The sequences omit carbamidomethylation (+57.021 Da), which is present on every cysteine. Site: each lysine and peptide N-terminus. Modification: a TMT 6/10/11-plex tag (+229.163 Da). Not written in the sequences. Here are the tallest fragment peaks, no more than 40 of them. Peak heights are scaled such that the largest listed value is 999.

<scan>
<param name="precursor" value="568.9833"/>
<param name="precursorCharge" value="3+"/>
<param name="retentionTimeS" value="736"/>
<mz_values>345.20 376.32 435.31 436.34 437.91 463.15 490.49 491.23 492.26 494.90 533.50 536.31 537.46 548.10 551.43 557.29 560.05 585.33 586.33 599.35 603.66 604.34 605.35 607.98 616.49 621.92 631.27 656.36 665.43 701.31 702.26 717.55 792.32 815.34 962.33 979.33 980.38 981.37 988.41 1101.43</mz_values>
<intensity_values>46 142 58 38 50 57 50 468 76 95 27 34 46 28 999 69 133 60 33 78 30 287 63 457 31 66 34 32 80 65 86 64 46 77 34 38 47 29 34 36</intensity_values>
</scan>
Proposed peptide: CLQNENLIDK
Certainty: confident
Monoisotopic mass: 1703.9282 Da | Explained intensity: 68% | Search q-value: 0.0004 | Source protein: Protein transport protein Sec16A (SEC16A, O15027) | Location: 1522-1531 | Protein's organism: Homo sapiens | Observed mass: 1703.928 Da | Residues the ladder does not order: C1-Q3, N4-E5
Marked peaks:
y1	376.32
b5++	437.91
y2	491.23
y2 M+1	492.26
b6++	494.90
b7++	551.43
y3	604.34
y3 M+1	605.35
b8++	607.98
b3	631.27
b9++	665.43
y4	717.55
b6	988.41
b7	1101.43

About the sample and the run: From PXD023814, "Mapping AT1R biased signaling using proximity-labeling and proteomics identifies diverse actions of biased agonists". Sample origin: Homo sapiens. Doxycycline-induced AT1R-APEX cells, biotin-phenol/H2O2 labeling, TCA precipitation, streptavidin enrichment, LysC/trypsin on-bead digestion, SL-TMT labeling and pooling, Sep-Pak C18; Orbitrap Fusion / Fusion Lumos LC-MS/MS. Sample details: material: cells (streptavidin-enriched proximity-labeled proteins); genotype: doxycycline-inducible AT1R-APEX overexpression; extract: biotin-streptavidin enrichment; method: TMT multiplexed labeling, Orbitrap. Proteins were proteolysed with trypsin. Fragmentation was carried out by CID. MS2 resolution: low (0.5 m/z tolerance).